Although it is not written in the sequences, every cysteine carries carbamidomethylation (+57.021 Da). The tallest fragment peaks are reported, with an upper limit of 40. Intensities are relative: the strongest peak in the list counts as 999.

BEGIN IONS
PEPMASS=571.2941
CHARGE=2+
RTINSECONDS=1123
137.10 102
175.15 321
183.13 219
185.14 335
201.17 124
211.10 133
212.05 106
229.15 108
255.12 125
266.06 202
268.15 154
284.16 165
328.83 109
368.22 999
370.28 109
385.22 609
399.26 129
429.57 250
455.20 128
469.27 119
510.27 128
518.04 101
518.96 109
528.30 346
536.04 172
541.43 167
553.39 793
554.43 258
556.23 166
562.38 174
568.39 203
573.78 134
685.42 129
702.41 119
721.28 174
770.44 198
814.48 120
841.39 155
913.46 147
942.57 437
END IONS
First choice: AQTASDAGVGVR(+10.01) (prob. 99%)
Monoisotopic mass: 1140.5763 Da
Error: -2.3 ppm
Bonds covered: 6 of 11
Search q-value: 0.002
From protein: Endoribonuclease Dicer (DICER1, Q9UPY3)
Protein positions: 1072-1083
Protein's organism: Homo sapiens
Residues whose order the peaks leave open: T3-A4, S5-D6, A7-G8, V9-V11
Ions assigned:
- 185.14: y1
- 568.39: y6
- 770.44: y8
- 942.57: y10
- 536.04: y11²⁺
- 702.41: b8
- 183.13: b2-NH3
- 556.23: b6-H2O
- 284.16: y2 or b3-NH3
- 841.39: y9 or b10-NH3
- 562.38: parent-H2O²⁺

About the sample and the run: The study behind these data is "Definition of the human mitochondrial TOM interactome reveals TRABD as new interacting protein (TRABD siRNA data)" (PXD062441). The sample was obtained from Homo sapiens. Recorded for this sample: strain: HEK293 Flp-In T-REx; material: whole cell lysate; medium: SILAC DMEM high glucose with 10% dialyzed FBS; time: 72 h after siRNA transfection; silac mix: TRABD siRNA versus non-targeting siRNA. The proteins were cleaved with trypsin. Acquisition details: instrument Orbitrap Ascend, fragmentation HCD. The fragment scans are low resolution (about ±0.5 m/z).